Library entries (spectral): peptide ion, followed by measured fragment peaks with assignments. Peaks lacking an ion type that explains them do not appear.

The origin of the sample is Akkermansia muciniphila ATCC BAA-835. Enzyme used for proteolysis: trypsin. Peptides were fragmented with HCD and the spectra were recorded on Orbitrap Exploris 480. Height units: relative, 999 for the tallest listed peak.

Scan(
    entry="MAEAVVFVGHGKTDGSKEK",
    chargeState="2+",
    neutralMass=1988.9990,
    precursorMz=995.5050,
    ions=[(129.102, 103, "y(1)-H2O"), (201.088, 70, "internal AE"), (203.085, 169, "b(2)"), (272.124, 133, "internal AEA"), (276.156, 123, "y(2)"), (332.127, 320, "b(3)"), (371.192, 187, "internal AEAV"), (403.165, 737, "b(4)"), (404.250, 98, "y(3)"), (474.239, 284, "a(5)"), (502.233, 642, "b(5)"), (548.305, 500, "y(5)"), (573.304, 128, "a(6)"), (601.303, 409, "b(6)"), (663.330, 77, "y(6)"), (695.359, 240, "y(13)(2+)"), (744.888, 185, "y(14)(2+)"), (745.393, 222, "y(14)(2+) M+1"), (748.376, 314, "b(7)"), (764.376, 136, "y(7)"), (785.414, 65, "y(15)-H2O(2+)"), (794.429, 155, "y(15)(2+)"), (829.942, 173, "y(16)(2+)"), (847.439, 120, "b(8)"), (849.426, 77, "b(17)-NH3(2+)"), (857.928, 177, "b(17)(2+)"), (892.476, 70, "y(8)"), (894.472, 151, "y(17)(2+)"), (904.467, 61, "b(9)"), (913.450, 158, "b(18)-H2O(2+)"), (922.460, 269, "b(18)(2+)"), (922.955, 332, "b(18)(2+) M+1"), (929.982, 65, "y(18)(2+)"), (949.495, 427, "y(9)"), (986.503, 670, "prec-H2O(2+)"), (1013.520, 62, "a(10)"), (1041.523, 141, "b(10)"), (1086.556, 259, "y(10)"), (1125.570, 98, "y(11)-H2O"), (1143.578, 999, "y(11)"), (1226.635, 92, "b(12)"), (1242.640, 480, "y(12)"), (1371.703, 84, "y(13)-H2O"), (1389.715, 648, "y(13)"), (1442.703, 232, "b(14)"), (1488.784, 420, "y(14)"), (1587.836, 104, "y(15)")]
)
Confidence: 0.99

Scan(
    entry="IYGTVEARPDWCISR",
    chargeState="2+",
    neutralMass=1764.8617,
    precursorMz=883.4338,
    ions=[(112.087, 48, "imm(R-NH3)"), (136.076, 131, "imm(Y)"), (175.119, 334, "y(1)"), (245.125, 84, "y(2)-NH3"), (249.160, 199, "a(2)"), (277.154, 92, "b(2)"), (334.175, 52, "b(3)"), (417.212, 53, "b(4)-H2O"), (435.228, 50, "b(4)"), (552.274, 414, "y(9)(2+)"), (664.324, 999, "y(5)"), (745.361, 62, "y(13)(2+)"), (826.896, 47, "y(14)(2+)"), (874.437, 314, "prec-H2O(2+)"), (874.937, 504, "prec-H2O(2+) M+1"), (876.405, 331, "y(7)"), (890.475, 139, "b(8)"), (1086.518, 98, "y(9)-NH3"), (1102.552, 804, "b(10)"), (1215.559, 138, "y(10)-NH3"), (1314.633, 64, "y(11)-NH3"), (1391.646, 54, "b(12)"), (1472.705, 111, "y(13)-NH3"), (1591.761, 63, "b(14)"), (1592.762, 75, "b(14) M+1")]
)
Confidence: 0.90